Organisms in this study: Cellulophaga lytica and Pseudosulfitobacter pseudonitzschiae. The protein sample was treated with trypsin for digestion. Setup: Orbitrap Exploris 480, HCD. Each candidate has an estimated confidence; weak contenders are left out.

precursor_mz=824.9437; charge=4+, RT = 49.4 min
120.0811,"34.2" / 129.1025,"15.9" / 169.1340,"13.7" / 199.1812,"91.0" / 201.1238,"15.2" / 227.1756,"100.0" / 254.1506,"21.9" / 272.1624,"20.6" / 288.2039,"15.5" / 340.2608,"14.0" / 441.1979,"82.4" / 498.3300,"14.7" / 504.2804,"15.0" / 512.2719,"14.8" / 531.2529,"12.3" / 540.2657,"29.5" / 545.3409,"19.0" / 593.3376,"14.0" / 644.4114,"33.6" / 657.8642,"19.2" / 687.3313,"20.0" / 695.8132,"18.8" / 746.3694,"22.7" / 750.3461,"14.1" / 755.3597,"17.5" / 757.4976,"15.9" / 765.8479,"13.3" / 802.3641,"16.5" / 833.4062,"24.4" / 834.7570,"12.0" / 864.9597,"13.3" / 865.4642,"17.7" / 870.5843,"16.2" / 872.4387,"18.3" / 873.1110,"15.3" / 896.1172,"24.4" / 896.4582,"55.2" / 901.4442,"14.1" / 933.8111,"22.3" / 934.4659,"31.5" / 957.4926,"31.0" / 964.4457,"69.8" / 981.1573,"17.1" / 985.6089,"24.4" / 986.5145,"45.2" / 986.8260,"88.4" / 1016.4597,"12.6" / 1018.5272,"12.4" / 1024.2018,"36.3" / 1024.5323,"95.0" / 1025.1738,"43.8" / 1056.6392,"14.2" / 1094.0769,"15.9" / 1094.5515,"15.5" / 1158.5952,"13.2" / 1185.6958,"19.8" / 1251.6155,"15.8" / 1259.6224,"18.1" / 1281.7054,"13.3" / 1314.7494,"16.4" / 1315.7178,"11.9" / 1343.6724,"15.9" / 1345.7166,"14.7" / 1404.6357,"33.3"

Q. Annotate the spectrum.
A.
| m/z | ion |
|---|---|
| 288.20 | y2 +IR |
| 545.34 | y4 +KE |
| 644.41 | y5 +V |
| 757.50 | y6 +I |
| 870.58 | y7 +L |
| 985.61 | y8 +D |
| 1056.64 | y9 +A |
| 1185.70 | y10 +E |
| 593.34 | y10++ |
| 1314.75 | y11 +E |
| 657.86 | y11++ |
| 864.96 | y15++ |
| 986.51 | y17++ +NE |
| 1094.08 | y19++ +SK |
| 872.44 | y22+++ +NWQ |
| 1343.67 | y23++ +A |
| 896.12 | y23+++ |
| 933.81 | y24+++ +I |
| 957.49 | y25+++ +A |
| 1024.20 | y27+++ +LS |
| 227.18 | b2 +LL |
| 340.26 | b3 +L |
| 498.33 | b5 +SA |
| 199.18 | a2 |
| 254.15 | internal LSA-H2O |
| 272.16 | internal LSA |
| 865.46 | y15++ isotope |
| 896.46 | y23+++ isotope |
| 1024.53 | y27+++ isotope |

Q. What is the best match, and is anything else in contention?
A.
- LLLSAIANWQSKNEDADIEEADLIVKEIR, 0.99

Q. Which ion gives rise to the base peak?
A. The peak at m/z 227.1756 is the ion b2, which here means the first 2 residues (LL), charge 1+.

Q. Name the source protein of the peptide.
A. Large ribosomal subunit protein uL22 (rplV, F0REZ7, Cellulophaga lytica), residues 67 to 95.

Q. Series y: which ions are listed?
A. y2, y4, y5, y6, y7, y8, y9, y10, y11, y15, y17, y19, y22, y23, y24, y25 and y27.

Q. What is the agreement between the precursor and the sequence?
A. The theoretical value, m/z 824.9398, yields a relative error of +4.8 ppm.